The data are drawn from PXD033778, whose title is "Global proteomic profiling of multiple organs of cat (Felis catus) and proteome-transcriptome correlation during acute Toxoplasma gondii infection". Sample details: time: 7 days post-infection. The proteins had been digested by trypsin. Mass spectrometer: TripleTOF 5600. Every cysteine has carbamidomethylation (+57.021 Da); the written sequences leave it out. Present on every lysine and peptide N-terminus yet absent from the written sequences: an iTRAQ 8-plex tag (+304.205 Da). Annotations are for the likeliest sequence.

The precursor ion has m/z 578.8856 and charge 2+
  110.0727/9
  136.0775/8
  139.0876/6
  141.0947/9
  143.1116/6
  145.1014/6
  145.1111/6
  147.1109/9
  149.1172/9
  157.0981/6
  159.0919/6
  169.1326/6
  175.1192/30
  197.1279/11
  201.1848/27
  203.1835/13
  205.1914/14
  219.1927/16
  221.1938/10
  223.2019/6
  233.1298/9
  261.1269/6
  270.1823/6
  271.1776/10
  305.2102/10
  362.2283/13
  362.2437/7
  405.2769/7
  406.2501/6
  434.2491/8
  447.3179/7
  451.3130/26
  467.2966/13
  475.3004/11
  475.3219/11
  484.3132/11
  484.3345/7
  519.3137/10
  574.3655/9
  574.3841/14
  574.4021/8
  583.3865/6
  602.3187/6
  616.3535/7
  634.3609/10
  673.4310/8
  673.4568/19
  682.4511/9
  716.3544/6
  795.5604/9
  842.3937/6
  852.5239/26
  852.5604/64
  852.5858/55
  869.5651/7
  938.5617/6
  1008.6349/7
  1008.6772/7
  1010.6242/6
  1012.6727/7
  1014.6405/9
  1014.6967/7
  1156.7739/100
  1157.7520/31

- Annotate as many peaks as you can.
  175.1192 is y1 +R | 583.3865 is y5 | 682.4511 is y6 +V | 795.5604 is y7 +L | 362.2283 is b1 +G | 475.3219 is b2 +L | 574.3841 is b3 +V | 673.4568 is b4 +V | 869.5651 is b6 +PV | 271.1776 is y2-NH3 | 467.2966 is y4-NH3 | 447.3179 is a2 | 1156.7739 is p | 305.2102 is tag ion

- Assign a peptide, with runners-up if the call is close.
  1. GLVVPVIR - firm

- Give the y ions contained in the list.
  y1, y5, y6 and y7.

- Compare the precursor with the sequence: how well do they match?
  By calculation the m/z is 578.8896, which means an error of -6.9 ppm.

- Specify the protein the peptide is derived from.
  Dihydrolipoyllysine-residue succinyltransferase component of 2-oxoglutarate dehydrogenase complex, mitochondrial (DLST, A0ABI8ACZ6), residues 332 to 339.